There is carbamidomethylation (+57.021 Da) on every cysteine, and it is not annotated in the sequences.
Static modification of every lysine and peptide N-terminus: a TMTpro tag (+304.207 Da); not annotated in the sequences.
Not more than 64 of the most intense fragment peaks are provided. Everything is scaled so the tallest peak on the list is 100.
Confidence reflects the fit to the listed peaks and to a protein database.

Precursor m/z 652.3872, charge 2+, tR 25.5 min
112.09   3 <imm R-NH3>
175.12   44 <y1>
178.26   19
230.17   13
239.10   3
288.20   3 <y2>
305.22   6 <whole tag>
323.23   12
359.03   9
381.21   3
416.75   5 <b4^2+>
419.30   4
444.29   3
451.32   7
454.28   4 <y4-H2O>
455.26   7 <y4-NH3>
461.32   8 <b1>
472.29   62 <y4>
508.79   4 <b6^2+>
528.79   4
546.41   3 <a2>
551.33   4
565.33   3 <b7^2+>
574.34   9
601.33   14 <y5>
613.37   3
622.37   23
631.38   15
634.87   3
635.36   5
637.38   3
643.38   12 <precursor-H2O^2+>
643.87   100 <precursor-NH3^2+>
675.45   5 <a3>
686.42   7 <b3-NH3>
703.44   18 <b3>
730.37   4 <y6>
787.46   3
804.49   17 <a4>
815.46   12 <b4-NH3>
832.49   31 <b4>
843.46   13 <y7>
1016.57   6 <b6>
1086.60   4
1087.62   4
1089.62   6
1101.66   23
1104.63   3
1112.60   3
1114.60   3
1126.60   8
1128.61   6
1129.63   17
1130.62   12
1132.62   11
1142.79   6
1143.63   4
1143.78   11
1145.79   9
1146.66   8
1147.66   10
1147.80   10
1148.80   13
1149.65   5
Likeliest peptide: RLEEPSLR 0.99
Calculated mass: 1302.7580 Da
Mass error: +1.4 ppm
Intensity explained: 55%
Cleavages seen: 6 of 7
Source protein: Dynamin-1-like protein (Dnm1l, Q8K1M6)
Protein's organism: Mus musculus
Precursor neutral mass: 1302.760 Da
Residues the ladder does not order: P5-S6

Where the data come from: Material from Mus musculus was analysed. Recorded for this sample: material: heart. The enzyme used for digestion was trypsin. MS instrument: Orbitrap Fusion Lumos | fragmentation: HCD.